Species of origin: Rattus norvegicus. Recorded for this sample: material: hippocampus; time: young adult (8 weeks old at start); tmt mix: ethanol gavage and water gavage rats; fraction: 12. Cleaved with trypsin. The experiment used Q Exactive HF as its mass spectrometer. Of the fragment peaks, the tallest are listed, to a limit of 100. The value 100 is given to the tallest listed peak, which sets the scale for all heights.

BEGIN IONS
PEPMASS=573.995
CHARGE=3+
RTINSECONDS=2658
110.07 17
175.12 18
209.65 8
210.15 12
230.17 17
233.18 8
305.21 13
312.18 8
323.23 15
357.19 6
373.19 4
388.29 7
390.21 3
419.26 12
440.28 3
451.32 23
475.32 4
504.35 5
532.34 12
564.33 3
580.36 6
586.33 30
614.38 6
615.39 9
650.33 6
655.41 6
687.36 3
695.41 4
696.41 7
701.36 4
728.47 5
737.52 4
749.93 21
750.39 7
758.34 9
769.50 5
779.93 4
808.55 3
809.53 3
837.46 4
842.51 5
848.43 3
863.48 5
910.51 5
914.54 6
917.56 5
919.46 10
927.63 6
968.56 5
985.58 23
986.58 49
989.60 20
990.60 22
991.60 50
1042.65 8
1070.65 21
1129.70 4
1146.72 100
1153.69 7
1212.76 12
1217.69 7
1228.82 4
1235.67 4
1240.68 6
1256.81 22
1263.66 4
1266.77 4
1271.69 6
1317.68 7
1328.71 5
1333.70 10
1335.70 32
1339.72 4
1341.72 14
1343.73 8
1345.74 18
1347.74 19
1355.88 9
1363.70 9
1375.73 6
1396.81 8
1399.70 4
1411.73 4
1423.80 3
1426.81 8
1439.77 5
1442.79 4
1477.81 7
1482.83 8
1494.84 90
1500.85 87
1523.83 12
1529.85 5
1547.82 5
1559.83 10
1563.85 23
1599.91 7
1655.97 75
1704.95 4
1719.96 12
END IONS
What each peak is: {"y1 +R": 175.12, "y3 +SQ": 390.21, "y5 +M[Oxidation]I": 650.33, "b1 +[TMTpro]-K[TMTpro]": 737.52, "b2 +A": 808.55, "b4 +FD": 1070.65, "b5 +M[Oxidation]": 1217.69, "y3-NH3": 373.19, "y5-CH4SO": 586.33, "y6-CH4SO": 701.36, "y7-CH4SO": 848.43, "y8-CH4SO": 919.46, "b5-CH4SO": 1153.69, "b6-CH4SO": 1266.77, "a3": 927.63, "a4": 1042.65, "cleaved tag": 305.21}
Candidate peptides:
  [TMTpro]-K[TMTpro]AFDM[Oxidation]ISQR - probable, 90%
Modifications: a TMTpro tag on the N-terminus, a TMTpro tag on K1 and oxidation on M5 | Calculated mass: 1718.9635 Da | Intensity explained: 12% | Bond coverage: 6 of 8 | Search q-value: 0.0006 | Source protein: PDZ domain-containing protein GIPC1 (Gipc1, Q9Z254) | Neutral mass: 1718.963 Da